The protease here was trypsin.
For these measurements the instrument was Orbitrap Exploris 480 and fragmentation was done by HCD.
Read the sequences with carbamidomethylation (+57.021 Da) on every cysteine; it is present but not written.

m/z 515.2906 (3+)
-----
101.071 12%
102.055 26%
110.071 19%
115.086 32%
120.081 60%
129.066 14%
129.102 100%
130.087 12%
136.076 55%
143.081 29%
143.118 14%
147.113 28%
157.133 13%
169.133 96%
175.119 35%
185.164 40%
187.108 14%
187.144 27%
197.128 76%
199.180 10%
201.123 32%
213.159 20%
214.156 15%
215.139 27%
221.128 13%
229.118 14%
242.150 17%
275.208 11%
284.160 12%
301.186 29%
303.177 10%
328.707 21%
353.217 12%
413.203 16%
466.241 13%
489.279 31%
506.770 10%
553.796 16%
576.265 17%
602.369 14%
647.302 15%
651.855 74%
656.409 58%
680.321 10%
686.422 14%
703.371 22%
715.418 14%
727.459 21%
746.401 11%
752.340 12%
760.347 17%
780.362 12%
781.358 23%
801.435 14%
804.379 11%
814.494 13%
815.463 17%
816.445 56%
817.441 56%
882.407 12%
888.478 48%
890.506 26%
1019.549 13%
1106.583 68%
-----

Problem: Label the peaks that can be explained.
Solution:
- y1 +K, 147.11
- y2 +K, 275.21
- y6, 656.41
- y6^2, 328.71
- y8 +YA, 890.51
- y9 +E, 1019.55
- y10 +S, 1106.58
- y10^2, 553.80
- y12^2 +PV, 651.86
- b2 +AG, 129.07
- b3 +L, 242.15
- y1-H2O, 129.10
- y1-NH3, 130.09
- a2, 101.07
- a3, 214.16
- int(PVS), 284.16
- int(PVSE), 413.20
- int(PVSEY), 576.27
- int(PVSEYA), 647.30
- imm(E), 102.06
- imm(Y), 136.08

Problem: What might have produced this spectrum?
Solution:
1) AGLPVSEYAPNAVKK (confidence 0.90)

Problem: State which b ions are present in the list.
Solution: b2 and b3.

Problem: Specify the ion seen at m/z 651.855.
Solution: m/z 651.855 is y12^2: the last 12 residues (PVSEYAPNAVKK), charge 2+.

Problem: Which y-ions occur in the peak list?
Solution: y1, y2, y6, y8, y9, y10 and y12.